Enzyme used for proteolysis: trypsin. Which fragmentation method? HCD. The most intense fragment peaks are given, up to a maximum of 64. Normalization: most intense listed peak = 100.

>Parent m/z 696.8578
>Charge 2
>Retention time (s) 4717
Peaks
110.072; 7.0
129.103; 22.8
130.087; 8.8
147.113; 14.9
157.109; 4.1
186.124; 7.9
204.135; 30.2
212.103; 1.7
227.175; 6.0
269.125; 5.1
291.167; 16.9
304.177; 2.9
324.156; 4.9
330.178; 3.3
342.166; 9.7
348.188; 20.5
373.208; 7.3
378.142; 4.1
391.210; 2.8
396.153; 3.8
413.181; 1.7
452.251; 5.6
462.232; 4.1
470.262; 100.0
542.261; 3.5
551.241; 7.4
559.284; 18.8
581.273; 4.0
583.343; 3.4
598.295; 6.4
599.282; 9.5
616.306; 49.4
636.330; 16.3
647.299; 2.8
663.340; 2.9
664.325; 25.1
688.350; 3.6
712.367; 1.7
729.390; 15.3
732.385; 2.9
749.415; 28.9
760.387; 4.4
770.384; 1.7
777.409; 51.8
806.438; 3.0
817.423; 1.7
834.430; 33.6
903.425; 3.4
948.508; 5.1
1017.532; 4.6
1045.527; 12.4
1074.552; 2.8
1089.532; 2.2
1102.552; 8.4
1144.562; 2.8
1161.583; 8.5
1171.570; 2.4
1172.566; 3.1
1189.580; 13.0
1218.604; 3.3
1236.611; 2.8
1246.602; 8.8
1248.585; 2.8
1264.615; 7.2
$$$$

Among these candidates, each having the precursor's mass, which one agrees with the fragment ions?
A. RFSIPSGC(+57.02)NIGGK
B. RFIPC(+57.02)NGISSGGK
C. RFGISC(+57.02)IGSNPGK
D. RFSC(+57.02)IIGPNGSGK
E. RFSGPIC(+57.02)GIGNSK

Candidate D.

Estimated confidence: firm, 99%
Assignments: 147.113: y1, 204.135: y2, 291.167: y3, 348.188: y4, 462.232: y5, 559.284: y6, 616.306: y7, 729.390: y8, 1089.532: y11, 1236.611: y12, 304.177: b2, 391.210: b3, 551.241: b4, 664.325: b5, 777.409: b6, 834.430: b7, 1045.527: b9, 1102.552: b10, 1189.580: b11, 1246.602: b12, 129.103: y1-18, 130.087: y1-17, 186.124: y2-18, 330.178: y4-18, 542.261: y6-17, 598.295: y7-18, 599.282: y7-17, 712.367: y8-17, 1218.604: y12-18, 647.299: b5-17, 760.387: b6-17, 1171.570: b11-18, 636.330: a5, 749.415: a6, 806.438: a7, 1017.532: a9, 1074.552: a10, 1161.583: a11, 688.350: parent-17(2+), 212.103: PN internal, 227.175: II internal, 269.125: GPN internal, 413.181: PNGSG internal, 1172.566: b11-18 13C